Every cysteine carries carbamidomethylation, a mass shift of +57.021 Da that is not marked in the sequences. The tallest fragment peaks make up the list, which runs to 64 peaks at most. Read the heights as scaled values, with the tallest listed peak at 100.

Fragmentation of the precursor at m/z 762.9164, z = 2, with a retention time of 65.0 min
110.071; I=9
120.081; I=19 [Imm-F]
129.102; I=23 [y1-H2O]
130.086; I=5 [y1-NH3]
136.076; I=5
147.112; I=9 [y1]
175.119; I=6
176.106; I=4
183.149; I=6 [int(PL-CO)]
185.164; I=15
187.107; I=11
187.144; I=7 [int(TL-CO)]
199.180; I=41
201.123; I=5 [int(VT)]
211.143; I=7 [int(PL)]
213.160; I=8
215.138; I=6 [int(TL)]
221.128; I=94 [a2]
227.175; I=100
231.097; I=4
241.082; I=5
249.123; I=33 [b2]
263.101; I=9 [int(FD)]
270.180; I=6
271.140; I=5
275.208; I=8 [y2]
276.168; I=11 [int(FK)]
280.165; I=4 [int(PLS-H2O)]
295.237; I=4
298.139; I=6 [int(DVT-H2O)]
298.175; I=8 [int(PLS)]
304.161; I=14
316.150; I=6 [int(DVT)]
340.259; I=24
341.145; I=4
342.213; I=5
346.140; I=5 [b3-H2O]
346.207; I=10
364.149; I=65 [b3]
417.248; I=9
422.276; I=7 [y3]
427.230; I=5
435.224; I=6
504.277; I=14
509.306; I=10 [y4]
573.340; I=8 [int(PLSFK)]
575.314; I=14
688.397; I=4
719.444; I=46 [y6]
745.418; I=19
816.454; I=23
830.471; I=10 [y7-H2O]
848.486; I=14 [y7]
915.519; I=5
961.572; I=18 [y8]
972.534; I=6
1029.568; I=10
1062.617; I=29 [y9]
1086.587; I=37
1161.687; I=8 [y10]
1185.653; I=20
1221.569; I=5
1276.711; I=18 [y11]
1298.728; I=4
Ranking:
1. TFDVTLEPLSFKK	confident
Monoisotopic mass: 1523.8235 Da
Bonds covered: 10 of 12
Source protein: Coagulation factor XIII A chain (F13A1, P00488)
Location: 573-585
Taxon: Homo sapiens
Observed mass: 1523.818 Da
Residues the ladder does not order: T1-F2, P8-L9

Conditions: Organism(s): Homo sapiens. Sample conditions: clinical group: rheumatoid arthritis; material: CD8+ T cells; treatment: tocilizumab; time: 4 months; method: LC-MS/MS Q Exactive. Method used for fragmentation: HCD.